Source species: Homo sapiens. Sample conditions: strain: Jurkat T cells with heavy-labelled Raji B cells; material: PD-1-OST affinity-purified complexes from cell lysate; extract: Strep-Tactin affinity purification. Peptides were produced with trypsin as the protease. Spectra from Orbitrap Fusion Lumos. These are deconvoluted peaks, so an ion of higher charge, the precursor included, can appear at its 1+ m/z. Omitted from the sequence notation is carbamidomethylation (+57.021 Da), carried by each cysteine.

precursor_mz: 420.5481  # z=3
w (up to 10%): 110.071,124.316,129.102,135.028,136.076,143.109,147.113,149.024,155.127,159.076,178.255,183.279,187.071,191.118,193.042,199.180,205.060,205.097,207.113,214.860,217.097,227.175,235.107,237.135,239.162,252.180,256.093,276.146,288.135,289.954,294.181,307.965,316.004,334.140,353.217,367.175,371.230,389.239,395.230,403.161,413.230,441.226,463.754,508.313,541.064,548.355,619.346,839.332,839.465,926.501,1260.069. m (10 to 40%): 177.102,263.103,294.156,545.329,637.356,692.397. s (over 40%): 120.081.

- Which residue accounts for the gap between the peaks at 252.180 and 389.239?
  The residue matching the gap of 137.059 is histidine (H), residue mass 137.059.

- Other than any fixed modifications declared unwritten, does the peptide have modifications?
  Yes, a heavy SILAC label on K11.

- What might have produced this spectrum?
  FDASFFGVHPK[Label:13C(6)15N(2)]
How sure: high

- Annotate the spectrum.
  H immonium (110.071); F immonium (120.081); y1 (155.127); internal AS (159.076); internal FG-CO (177.102); internal DA (187.071); internal FG (205.097); a2 (235.107); internal VH (237.135); y2 (252.180); b2 (263.103); internal GVH (294.156); b3 (334.140); y3-H2O (371.230); y3 (389.239); b4-H2O (403.161); internal FGVH (441.226); y8(2+) (463.754); y5 (545.329); y6 (692.397); y7 (839.465); y8 (926.501)

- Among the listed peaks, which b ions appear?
  b2 and b3.

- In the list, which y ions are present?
  y1, y2, y3, y5, y6, y7 and y8.